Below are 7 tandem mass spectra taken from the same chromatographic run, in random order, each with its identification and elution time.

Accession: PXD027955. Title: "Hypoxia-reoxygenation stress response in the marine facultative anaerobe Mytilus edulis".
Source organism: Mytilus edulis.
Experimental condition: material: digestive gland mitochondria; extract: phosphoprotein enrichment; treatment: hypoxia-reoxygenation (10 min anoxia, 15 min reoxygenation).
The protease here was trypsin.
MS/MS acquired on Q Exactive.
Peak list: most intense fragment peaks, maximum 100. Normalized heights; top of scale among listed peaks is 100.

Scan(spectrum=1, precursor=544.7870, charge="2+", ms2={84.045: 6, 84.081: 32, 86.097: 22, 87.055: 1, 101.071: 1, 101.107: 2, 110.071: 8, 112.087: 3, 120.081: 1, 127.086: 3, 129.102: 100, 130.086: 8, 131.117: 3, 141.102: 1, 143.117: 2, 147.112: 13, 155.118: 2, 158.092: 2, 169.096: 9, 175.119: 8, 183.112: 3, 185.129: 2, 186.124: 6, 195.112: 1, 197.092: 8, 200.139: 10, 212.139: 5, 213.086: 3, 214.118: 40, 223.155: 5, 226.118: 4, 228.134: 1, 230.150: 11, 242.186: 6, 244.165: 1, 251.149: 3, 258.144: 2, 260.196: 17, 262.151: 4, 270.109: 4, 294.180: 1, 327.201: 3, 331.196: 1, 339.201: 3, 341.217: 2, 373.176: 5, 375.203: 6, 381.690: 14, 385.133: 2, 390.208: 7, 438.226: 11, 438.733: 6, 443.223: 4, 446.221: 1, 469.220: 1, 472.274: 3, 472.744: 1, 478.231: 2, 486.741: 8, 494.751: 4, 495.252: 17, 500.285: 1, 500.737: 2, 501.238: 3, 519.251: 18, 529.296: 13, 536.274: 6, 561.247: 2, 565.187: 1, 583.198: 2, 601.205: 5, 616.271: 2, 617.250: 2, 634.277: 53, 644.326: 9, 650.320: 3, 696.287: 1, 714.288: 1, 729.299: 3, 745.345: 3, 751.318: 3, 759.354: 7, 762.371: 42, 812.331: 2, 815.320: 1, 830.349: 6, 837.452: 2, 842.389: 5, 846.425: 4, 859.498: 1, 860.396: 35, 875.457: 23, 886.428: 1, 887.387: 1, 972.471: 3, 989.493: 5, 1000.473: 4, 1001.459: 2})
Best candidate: VNLKDEQSR
Reliability: confident
Annotated peaks: 634.277 is y(5), 762.371 is y(6), 214.118 is b(2), 84.081 is imm. K-NH3, 875.457 is y(7), 86.097 is imm. L/I, 519.251 is y(4), 495.252 is y(8)²⁺, 381.690 is y(6)²⁺, 438.226 is y(7)²⁺, 200.139 is internal NL-CO, 197.092 is b(2)-NH3, 175.119 is y(1), 486.741 is y(8)-NH3²⁺, 390.208 is y(3), 536.274 is p-NH3²⁺, 186.124 is a(2), 242.186 is internal LK, 84.045 is imm. E-H2O, 989.493 is y(8), 262.151 is y(2), 327.201 is b(3), 972.471 is y(8)-NH3, 745.345 is y(6)-NH3, 501.238 is y(4)-H2O, 112.087 is imm. R-NH3, 617.250 is y(5)-NH3, 616.271 is y(5)-H2O, 158.092 is y(1)-NH3, 101.107 is imm. K, 87.055 is imm. N, 101.071 is imm. Q, 228.134 is internal NL
Retention time: 15.8 min

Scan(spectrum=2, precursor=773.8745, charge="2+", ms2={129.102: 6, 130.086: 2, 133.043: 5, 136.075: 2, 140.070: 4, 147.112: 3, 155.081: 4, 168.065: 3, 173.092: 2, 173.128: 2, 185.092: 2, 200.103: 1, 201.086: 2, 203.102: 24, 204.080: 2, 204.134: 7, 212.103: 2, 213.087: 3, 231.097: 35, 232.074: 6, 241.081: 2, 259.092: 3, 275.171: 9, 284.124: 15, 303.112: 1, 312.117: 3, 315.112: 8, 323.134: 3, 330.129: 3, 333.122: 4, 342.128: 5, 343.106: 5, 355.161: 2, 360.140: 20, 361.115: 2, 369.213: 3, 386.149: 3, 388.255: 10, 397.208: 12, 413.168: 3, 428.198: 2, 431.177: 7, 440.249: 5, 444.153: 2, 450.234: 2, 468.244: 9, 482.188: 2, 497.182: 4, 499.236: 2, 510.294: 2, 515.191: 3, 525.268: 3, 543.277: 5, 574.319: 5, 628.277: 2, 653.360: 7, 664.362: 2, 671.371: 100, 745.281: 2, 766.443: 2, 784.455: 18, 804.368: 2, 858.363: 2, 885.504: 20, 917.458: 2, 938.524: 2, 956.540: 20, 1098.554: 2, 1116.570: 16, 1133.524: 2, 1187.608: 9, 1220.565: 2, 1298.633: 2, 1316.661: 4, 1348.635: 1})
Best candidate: TEEAC(+57.02)ATLPGELAGK
Reliability: confident
Annotated peaks: 671.371 is y(7), 231.097 is b(2), 203.102 is a(2), 956.540 is y(10), 360.140 is b(3), 885.504 is y(9), 784.455 is y(8), 1116.570 is y(11), 284.124 is internal PGE, 397.208 is internal LPGE, 388.255 is y(4), 275.171 is y(3), 468.244 is internal PGELA, 1187.608 is y(12), 315.112 is internal C(+57.02)AT-H2O, 431.177 is b(4), 653.360 is y(7)-H2O, 204.134 is y(2), 129.102 is y(1)-H2O, 232.074 is internal AC(+57.02), 343.106 is internal EAC(+57.02)-H2O, 574.319 is y(6), 342.128 is b(3)-H2O, 133.043 is imm. C(cam), 1316.661 is y(13), 155.081 is internal PG, 333.122 is internal C(+57.02)AT, 213.087 is b(2)-H2O, 413.168 is b(4)-H2O, 259.092 is internal EE, 525.268 is internal PGELAG, 330.129 is internal EEA, 369.213 is internal TLPG, 312.117 is internal EEA-H2O, 147.112 is y(1), 204.080 is internal AC(+57.02)-CO, 1098.554 is y(11)-H2O, 745.281 is b(7)-H2O, 858.363 is b(8)-H2O, 1298.633 is y(13)-H2O, 938.524 is y(10)-H2O, 201.086 is internal EA, 361.115 is internal EAC(+57.02), 241.081 is internal EE-H2O, 173.092 is internal AT, 766.443 is y(8)-H2O, 130.086 is y(1)-NH3, 303.112 is internal AC(+57.02)A
Retention time: 70.2 min

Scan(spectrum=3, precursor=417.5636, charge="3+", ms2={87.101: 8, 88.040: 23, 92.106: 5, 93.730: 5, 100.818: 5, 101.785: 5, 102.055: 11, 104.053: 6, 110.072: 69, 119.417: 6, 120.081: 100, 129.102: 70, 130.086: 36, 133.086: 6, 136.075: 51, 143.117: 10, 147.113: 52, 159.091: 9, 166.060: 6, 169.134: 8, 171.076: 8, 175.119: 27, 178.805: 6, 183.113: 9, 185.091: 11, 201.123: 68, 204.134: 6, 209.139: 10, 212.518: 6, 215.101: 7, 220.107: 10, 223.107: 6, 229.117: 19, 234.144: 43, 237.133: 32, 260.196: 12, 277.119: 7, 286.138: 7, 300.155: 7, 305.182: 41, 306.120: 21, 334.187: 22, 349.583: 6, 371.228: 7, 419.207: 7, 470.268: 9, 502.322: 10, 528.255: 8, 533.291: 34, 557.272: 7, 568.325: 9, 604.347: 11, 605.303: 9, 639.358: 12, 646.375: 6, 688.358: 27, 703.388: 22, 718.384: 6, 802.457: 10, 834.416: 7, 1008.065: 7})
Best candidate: DPVHVGIDLASK
Reliability: confident
Annotated peaks: 129.102 is y(1)-H2O, 110.072 is imm. H, 201.123 is y(4)-NH3²⁺, 147.113 is y(1), 234.144 is y(2), 305.182 is y(3), 130.086 is y(1)-NH3, 533.291 is y(5), 237.133 is internal VH, 88.040 is a(1), 703.388 is y(7), 334.187 is internal PVH, 229.117 is internal ID, 185.091 is a(2), 802.457 is y(8), 209.139 is internal VH-CO, 470.268 is y(9)²⁺, 605.303 is b(6), 568.325 is y(11)²⁺, 286.138 is internal GID, 300.155 is internal DLA, 646.375 is y(6), 718.384 is b(7)
Retention time: 75.4 min

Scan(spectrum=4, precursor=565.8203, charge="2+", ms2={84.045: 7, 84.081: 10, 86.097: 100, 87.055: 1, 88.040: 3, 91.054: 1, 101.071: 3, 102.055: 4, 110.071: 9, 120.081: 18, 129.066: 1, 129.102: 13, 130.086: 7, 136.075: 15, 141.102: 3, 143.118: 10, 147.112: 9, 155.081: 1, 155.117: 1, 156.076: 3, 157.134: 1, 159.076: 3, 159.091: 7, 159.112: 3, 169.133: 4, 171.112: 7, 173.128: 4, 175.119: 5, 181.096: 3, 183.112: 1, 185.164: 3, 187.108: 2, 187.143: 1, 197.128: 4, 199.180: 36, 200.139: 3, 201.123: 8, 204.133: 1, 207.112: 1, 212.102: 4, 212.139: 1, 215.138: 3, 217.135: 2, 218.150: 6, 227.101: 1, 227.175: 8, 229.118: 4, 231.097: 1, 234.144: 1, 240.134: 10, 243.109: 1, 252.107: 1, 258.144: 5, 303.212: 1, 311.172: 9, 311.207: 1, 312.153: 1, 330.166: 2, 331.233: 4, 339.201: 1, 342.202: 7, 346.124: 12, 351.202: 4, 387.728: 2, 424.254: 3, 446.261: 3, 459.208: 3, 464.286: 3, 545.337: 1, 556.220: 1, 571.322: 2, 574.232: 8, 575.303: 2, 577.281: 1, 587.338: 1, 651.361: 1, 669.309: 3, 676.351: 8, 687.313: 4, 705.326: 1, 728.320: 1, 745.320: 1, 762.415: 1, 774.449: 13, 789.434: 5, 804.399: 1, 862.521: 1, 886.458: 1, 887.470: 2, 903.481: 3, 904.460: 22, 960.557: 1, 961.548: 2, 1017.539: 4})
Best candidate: IIDITEDIAK
Reliability: confident
Annotated peaks: 86.097 is imm. L/I, 199.180 is a(2), 904.460 is y(8), 129.102 is y(1)-H2O, 346.124 is internal TED, 84.081 is imm. K-NH3, 147.112 is y(1), 676.351 is y(6), 227.175 is b(2), 201.123 is y(2)-NH3, 84.045 is imm. E-H2O, 342.202 is b(3), 130.086 is y(1)-NH3, 218.150 is y(2), 789.434 is y(7), 102.055 is imm. E, 197.128 is internal IT-H2O, 229.118 is internal ID, 331.233 is y(3), 1017.539 is y(9), 200.139 is y(2)-H2O, 459.208 is internal DITE, 88.040 is imm. D, 446.261 is y(4), 215.138 is internal IT, 330.166 is y(6)-NH3²⁺, 575.303 is y(5), 187.143 is internal IT-CO, 231.097 is internal TE, 886.458 is y(8)-H2O
Retention time: 87.6 min

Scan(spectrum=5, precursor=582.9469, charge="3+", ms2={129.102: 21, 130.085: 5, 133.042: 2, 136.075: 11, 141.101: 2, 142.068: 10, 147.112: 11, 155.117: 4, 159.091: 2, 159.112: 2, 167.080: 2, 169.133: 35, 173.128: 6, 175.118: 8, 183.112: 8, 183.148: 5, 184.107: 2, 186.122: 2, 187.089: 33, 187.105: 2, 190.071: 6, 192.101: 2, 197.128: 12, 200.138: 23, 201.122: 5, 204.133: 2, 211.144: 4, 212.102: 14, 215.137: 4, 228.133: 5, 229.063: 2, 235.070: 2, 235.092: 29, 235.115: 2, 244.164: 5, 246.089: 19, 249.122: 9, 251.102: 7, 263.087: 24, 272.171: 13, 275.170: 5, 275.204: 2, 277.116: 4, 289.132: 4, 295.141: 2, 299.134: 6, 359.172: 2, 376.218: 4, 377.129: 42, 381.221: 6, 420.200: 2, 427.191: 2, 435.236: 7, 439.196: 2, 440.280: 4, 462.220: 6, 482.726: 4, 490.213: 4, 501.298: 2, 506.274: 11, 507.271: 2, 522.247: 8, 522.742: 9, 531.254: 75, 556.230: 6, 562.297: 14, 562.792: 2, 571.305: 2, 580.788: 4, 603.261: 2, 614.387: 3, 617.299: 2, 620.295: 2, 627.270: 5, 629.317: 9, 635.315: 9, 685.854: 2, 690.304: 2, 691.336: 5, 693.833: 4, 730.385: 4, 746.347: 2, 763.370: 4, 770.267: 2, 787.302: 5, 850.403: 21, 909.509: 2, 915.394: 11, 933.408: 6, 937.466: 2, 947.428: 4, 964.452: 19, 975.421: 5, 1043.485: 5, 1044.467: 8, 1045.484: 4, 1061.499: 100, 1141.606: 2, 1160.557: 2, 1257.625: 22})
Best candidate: MMNIPVPNSQEAC(+57.02)KK
Reliability: confident
Annotated peaks: 1061.499 is y(9), 531.254 is y(9)²⁺, 377.129 is b(3), 169.133 is internal PV-CO, 235.092 is a(2), 263.087 is b(2), 200.138 is internal NI-CO, 1257.625 is y(11), 850.403 is y(7), 129.102 is y(1)-H2O, 246.089 is internal MN, 964.452 is y(8), 212.102 is internal PN, 197.128 is internal PV, 506.274 is y(4), 147.112 is y(1), 522.742 is y(9)-NH3²⁺, 629.317 is y(11)²⁺, 635.315 is y(5), 1044.467 is y(9)-NH3, 522.247 is y(9)-H2O²⁺, 435.236 is y(3), 462.220 is a(4), 299.134 is internal PNS, 556.230 is internal PNSQE, 130.085 is y(1)-NH3, 183.148 is internal IP-CO, 627.270 is internal PNSQEA, 228.133 is internal NI, 1043.485 is y(9)-H2O, 947.428 is y(8)-NH3, 763.370 is y(6), 482.726 is y(8)²⁺, 490.213 is b(4), 289.132 is internal C(+57.02)K, 580.788 is y(10)²⁺, 211.144 is internal IP, 617.299 is y(5)-H2O, 275.204 is y(2), 746.347 is y(6)-NH3, 359.172 is internal MNI, 685.854 is y(12)²⁺, 427.191 is internal PNSQ, 1160.557 is y(10), 133.042 is imm. C(cam), 184.107 is internal PN-CO
Retention time: 59.5 min

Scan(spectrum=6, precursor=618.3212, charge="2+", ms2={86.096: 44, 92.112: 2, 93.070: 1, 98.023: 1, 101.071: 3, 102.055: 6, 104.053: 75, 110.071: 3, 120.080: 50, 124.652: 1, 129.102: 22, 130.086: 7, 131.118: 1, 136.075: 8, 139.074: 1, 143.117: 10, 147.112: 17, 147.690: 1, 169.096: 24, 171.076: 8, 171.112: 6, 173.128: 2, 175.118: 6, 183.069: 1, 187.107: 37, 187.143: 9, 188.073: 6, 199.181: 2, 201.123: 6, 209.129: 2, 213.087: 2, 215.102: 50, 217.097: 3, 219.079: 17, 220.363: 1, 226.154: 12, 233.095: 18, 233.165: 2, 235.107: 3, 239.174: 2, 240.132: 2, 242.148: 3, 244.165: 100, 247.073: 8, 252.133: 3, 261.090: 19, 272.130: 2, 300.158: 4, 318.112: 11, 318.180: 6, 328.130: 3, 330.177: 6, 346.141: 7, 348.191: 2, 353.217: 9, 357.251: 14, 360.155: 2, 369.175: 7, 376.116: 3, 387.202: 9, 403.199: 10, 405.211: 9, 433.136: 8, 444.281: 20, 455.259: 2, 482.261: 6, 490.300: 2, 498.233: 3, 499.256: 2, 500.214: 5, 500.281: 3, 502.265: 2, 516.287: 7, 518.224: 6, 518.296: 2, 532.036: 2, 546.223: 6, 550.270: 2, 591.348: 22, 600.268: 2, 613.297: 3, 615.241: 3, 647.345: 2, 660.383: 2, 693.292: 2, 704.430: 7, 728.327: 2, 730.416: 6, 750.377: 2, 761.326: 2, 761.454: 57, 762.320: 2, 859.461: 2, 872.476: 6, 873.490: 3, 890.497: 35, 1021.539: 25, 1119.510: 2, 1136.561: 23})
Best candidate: VDMEGLFSLPK
Reliability: confident
Annotated peaks: 244.165 is y(2), 104.053 is imm. M, 761.454 is y(7), 120.080 is imm. F, 215.102 is b(2), 86.096 is imm. L/I, 187.107 is a(2), 890.497 is y(8), 1021.539 is y(9), 1136.561 is y(10), 591.348 is y(5), 129.102 is y(1)-H2O, 444.281 is y(4), 261.090 is internal ME, 233.095 is internal ME-CO, 219.079 is internal DM-CO, 147.112 is y(1), 357.251 is y(3), 226.154 is y(2)-H2O, 318.112 is internal MEG, 143.117 is internal GL-CO, 405.211 is internal GLFS, 247.073 is internal DM, 433.136 is internal DMEG, 130.086 is y(1)-NH3, 346.141 is b(3), 704.430 is y(6), 102.055 is imm. E, 872.476 is y(8)-H2O, 171.112 is internal GL, 201.123 is internal SL, 318.180 is internal GLF, 376.116 is internal DME, 235.107 is internal FS, 217.097 is internal FS-H2O, 328.130 is b(3)-H2O, 173.128 is internal SL-CO, 502.265 is y(9)-H2O²⁺, 348.191 is internal LFS
Retention time: 123.4 min

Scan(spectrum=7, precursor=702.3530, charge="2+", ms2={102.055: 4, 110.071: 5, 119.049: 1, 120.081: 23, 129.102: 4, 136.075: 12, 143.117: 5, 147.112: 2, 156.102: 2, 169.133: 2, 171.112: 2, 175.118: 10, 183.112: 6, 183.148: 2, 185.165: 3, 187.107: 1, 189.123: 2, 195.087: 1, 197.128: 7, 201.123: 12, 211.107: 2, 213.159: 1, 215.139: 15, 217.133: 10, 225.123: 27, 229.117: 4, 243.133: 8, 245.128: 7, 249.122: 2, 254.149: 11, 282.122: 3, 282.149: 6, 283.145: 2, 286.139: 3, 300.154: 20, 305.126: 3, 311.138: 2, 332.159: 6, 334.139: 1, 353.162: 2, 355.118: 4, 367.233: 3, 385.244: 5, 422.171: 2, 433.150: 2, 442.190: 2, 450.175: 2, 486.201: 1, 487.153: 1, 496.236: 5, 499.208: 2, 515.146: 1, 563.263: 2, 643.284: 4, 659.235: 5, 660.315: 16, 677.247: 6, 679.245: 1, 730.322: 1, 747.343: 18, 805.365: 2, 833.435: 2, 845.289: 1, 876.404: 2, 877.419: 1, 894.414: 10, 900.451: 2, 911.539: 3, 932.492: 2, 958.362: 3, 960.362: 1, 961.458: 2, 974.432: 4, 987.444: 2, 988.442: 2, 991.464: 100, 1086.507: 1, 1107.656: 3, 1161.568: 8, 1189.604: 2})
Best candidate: ELGLPFSPLC(+57.02)DR
Reliability: confident
Annotated peaks: 991.464 is y(8), 225.123 is b(2)-H2O, 120.081 is imm. F, 300.154 is b(3), 747.343 is y(6), 660.315 is y(5), 215.139 is a(2), 217.133 is internal PF-CO, 175.118 is y(1), 894.414 is y(7), 243.133 is b(2), 1161.568 is y(10), 245.128 is internal PF, 332.159 is internal PFS, 143.117 is internal LG-CO, 496.236 is y(8)²⁺, 102.055 is a(1), 643.284 is y(5)-NH3, 974.432 is y(8)-NH3, 433.150 is y(3)-NH3, 171.112 is internal LG, 876.404 is y(7)-H2O, 450.175 is y(3), 563.263 is y(4), 730.322 is y(6)-NH3, 486.201 is internal PLC(+57.02)D
Retention time: 118.5 min